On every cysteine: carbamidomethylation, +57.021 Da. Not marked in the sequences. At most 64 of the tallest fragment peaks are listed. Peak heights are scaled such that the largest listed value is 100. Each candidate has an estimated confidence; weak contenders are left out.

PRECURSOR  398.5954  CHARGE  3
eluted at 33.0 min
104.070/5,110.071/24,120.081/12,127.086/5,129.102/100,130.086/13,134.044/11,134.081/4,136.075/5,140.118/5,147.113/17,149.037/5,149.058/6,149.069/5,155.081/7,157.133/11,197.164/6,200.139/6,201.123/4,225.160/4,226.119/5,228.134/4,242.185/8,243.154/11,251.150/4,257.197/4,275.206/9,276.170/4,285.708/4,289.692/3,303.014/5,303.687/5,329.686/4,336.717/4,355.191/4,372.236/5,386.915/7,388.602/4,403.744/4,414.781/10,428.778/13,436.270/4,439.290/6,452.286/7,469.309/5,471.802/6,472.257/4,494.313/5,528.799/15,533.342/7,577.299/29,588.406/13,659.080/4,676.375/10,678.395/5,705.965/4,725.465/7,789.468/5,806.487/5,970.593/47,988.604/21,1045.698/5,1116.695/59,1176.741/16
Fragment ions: imm(H) = 110.071, y1-H2O = 129.102, y1-NH3 = 130.086, y1 = 147.113, b2-NH3 = 225.160, b2 = 242.185, y2-H2O = 257.197, y2 = 275.206, b5(2+) = 303.687, b7(2+) = 403.744, b4-NH3 = 452.286, b4 = 469.309, y9(2+) = 533.342, y5 = 588.406, b6-NH3 = 676.375, y6 = 725.465, b7-NH3 = 789.468, b7 = 806.487
Proposed peptides:
1. KLNIHSIIKK [99%]
Elemental formula: C55H100N16O13
Theoretical neutral mass: 1192.7656 Da
Error: -1.0 ppm
Cleavages seen: 7 of 9
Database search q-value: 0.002
Protein: Dynamin-binding protein (DNMBP, Q6XZF7)
Species: Homo sapiens
Neutral mass: 1192.764 Da
Order not fixed by the main ion series: N3-I4, S6-I7

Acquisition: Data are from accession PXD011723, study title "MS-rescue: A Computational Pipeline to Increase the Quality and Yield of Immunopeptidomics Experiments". Species sampled: Homo sapiens. Recorded for this sample: strain: Jurkat; material: cells; health: T-cell acute lymphoblastic leukemia; treatment: lysis with Triton X-100; dose: 0.113% (w/v); detergent concentration: high relative to critical micelle concentration; extract: HLA class I immunoprecipitation (W6/32); fraction: pooled even fractions. Digestion enzyme: none used. MS/MS acquired on Orbitrap Fusion Lumos.